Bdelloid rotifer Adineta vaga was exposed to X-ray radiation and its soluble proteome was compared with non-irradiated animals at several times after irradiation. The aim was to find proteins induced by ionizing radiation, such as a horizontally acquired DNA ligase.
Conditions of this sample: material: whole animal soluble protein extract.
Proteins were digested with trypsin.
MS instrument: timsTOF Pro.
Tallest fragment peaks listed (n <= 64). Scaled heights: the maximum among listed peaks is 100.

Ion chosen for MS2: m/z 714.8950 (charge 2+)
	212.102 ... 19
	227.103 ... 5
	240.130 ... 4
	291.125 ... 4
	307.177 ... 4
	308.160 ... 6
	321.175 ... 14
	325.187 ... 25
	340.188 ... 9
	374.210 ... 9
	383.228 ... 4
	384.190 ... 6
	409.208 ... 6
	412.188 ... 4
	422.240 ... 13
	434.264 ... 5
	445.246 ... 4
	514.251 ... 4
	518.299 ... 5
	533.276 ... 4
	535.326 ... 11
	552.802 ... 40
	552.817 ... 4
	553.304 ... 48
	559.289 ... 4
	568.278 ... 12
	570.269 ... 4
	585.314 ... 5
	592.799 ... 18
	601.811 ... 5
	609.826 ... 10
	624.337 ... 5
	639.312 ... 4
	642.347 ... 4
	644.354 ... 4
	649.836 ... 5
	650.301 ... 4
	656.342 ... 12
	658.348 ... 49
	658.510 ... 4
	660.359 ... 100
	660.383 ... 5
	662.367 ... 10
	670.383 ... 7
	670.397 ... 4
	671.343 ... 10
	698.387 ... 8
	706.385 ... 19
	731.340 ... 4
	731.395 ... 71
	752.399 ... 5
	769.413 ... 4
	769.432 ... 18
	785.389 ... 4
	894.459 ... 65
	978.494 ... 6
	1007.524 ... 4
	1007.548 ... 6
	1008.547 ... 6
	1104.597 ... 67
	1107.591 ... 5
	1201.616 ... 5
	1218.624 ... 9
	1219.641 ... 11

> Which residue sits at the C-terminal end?
Lysine (K)

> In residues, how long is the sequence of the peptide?
Length: 13 residues.

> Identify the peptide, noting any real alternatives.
{"LPNPLYAPEISSK": "99%"}

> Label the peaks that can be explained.
321.175 -> y_3, 434.264 -> y_4, 660.359 -> y_6, 731.395 -> y_7, 894.459 -> y_8, 1007.548 -> y_9, 1104.597 -> y_10, 552.802 -> y_10++, 1218.624 -> y_11, 609.826 -> y_11++, 658.348 -> y_12++, 325.187 -> b_3, 422.240 -> b_4, 535.326 -> b_5, 698.387 -> b_6, 769.432 -> b_7, 642.347 -> y_6-H2O, 1201.616 -> y_11-NH3, 649.836 -> y_12-NH3++, 307.177 -> b_3-H2O, 308.160 -> b_3-NH3, 518.299 -> b_5-NH3, 752.399 -> b_7-NH3, 978.494 -> b_9-NH3, 670.397 -> a_6, 706.385 -> precursor-NH3++, 212.102 -> PN internal, 227.103 -> PE internal, 340.188 -> PEI internal, 374.210 -> PLY internal, 445.246 -> PLYA internal, 514.251 -> PEISS internal, 656.342 -> PNPLYA internal, 671.343 -> PLYAPE internal, 553.304 -> y_10++ isotope, 1008.547 -> y_9 isotope

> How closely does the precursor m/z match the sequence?
With a calculated m/z of 714.8903, the error comes to +6.6 ppm.